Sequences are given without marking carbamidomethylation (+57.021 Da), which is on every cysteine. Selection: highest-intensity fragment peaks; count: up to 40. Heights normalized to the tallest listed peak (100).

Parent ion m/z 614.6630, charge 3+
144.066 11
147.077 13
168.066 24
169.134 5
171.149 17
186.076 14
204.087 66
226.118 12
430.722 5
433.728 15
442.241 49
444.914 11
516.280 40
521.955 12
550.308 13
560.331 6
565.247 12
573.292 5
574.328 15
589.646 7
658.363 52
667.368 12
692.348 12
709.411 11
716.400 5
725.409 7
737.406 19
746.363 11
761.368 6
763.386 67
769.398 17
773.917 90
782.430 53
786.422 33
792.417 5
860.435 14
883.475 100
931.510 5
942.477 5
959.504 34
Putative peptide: VVNQHNAPVPQGGRGAIQ
Posterior probability: 0.90
Not ruled out: none close
Formula: C78H128N28O24; Theoretical neutral mass: 1840.9656 Da; Share of listed intensity explained: 51%; Bond coverage: 7 of 17; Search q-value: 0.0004; Protein match: Protein transport protein Sec23B (Sec23b, Q9D662); Protein's organism: Mus musculus; Neutral mass: 1840.967 Da
Annotation: 147.077: y1, 171.149: a2, 226.118: int PQ, 430.722: b8^2+, 433.728: y9-NH3^2+, 442.241: y9^2+, 658.363: y7, 692.348: b6, 746.363: b7-NH3, 763.386: b7, 769.398: y8-NH3, 786.422: y8, 860.435: b8, 883.475: y9, 931.510: a9, 942.477: b9-NH3, 959.504: b9

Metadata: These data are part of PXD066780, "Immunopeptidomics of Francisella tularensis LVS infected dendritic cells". The peptides were measured without protease digestion. Mass spectrometer: Q Exactive.